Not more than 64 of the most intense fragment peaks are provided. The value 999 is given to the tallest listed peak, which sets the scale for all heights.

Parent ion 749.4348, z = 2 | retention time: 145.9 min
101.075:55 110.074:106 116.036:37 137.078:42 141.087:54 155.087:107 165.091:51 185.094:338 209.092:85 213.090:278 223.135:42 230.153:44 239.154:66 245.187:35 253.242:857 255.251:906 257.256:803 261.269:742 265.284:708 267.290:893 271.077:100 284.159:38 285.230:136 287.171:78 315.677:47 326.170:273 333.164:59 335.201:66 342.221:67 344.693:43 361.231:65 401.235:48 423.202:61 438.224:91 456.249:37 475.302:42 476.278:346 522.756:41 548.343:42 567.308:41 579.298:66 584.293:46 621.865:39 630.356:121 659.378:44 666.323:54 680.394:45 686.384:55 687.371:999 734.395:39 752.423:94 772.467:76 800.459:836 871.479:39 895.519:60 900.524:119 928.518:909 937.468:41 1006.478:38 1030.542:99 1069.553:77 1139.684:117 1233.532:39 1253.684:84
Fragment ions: {"y2": 245.187, "PDL internal": 326.170, "b2": 476.278, "b4": 630.356, "a5": 659.378, "y6-H2O": 680.394, "b5": 687.371, "a6": 772.467, "b6": 800.459, "a7": 900.524, "b7": 928.518, "b10": 1253.684}
Candidate: (tmtpro)-GNPGGIQPDLLI (secure)
Modifications: a TMTpro tag on the N-terminus | Chemical formula: C61[13C]7H113N15[15N]2O20 | Explained intensity: 32% | Bonds covered: 6 of 11 | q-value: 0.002 | Order not shown by the fragments: G1-N2, P3-G4, P8-L10

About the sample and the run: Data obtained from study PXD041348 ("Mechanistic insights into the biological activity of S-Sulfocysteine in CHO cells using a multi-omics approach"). Taxonomy: Cricetulus griseus. Cleaved with trypsin. Spectra were acquired on timsTOF Pro.